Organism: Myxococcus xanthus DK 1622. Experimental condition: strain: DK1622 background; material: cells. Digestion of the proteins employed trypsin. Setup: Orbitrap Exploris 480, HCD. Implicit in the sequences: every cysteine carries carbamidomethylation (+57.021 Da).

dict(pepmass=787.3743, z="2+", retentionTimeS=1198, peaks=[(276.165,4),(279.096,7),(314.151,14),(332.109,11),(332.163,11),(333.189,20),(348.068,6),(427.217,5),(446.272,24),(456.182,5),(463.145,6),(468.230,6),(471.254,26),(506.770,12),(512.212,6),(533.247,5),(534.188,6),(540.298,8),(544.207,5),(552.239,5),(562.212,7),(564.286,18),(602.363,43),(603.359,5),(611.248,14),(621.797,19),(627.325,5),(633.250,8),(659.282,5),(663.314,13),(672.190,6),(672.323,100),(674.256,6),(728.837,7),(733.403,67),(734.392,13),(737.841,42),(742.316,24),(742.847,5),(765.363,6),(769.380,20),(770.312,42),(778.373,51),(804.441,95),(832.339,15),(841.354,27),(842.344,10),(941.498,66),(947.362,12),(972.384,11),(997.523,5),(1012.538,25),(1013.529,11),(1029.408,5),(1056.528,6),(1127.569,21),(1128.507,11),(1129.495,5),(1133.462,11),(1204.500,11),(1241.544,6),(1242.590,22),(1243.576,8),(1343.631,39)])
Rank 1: VMTDDAHAMGVLGTR
How sure: 99%
Competing matches: n/a
Mods: none
Chemical formula: C64H108N20O22S2
Precursor mass error: -3.0 ppm
Cleavages seen: 13 of 14
Ion assignments: y2 276.165 | y3 333.189 | y4 446.272 | y6 602.363 | y7 733.403 | y8 804.441 | y9 941.498 | y9^2+ 471.254 | y10 1012.538 | y10^2+ 506.770 | y11 1127.569 | y11^2+ 564.286 | y12 1242.590 | y12^2+ 621.797 | y13 1343.631 | y13^2+ 672.323 | y14^2+ 737.841 | b3 332.163 | b5 562.212 | b6 633.250 | b7 770.312 | b8 841.354 | b9 972.384 | b10 1029.408 | y13-H2O^2+ 663.314 | y14-H2O^2+ 728.837 | b3-H2O 314.151 | b5-H2O 544.207 | a7 742.316 | precursor-H2O^2+ 778.373 | int(TDD) 332.109